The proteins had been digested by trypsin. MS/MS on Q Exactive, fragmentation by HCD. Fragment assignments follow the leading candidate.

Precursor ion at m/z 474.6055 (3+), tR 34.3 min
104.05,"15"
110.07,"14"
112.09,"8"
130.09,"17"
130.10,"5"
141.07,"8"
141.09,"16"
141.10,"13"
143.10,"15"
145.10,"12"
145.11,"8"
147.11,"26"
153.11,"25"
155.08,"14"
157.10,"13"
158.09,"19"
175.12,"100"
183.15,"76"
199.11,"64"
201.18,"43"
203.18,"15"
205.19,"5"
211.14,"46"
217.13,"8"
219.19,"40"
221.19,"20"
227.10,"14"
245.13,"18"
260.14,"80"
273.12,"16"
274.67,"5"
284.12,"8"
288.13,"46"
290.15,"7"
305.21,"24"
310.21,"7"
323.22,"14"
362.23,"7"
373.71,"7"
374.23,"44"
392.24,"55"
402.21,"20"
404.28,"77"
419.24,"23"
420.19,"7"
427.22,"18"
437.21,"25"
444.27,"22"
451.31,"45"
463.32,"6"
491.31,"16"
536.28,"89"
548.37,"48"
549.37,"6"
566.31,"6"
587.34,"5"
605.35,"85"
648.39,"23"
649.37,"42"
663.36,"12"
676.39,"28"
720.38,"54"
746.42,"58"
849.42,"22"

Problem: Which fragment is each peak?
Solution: 175.12: y1 | 290.15: y2 | 437.21: y3 | 536.28: y4 | 649.37: y5 | 746.42: y6 | 373.71: y6++ | 392.24: b1 | 491.31: b2 | 605.35: b4 | 676.39: b5 | 158.09: y1-NH3 | 273.12: y2-NH3 | 420.19: y3-NH3 | 587.34: b4-H2O | 463.32: a2 | 648.39: a5 | 310.21: internal PIV | 112.09: Imm-R-NH3

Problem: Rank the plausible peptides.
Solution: (itraq8)-SVGGAPIVFDR [confident]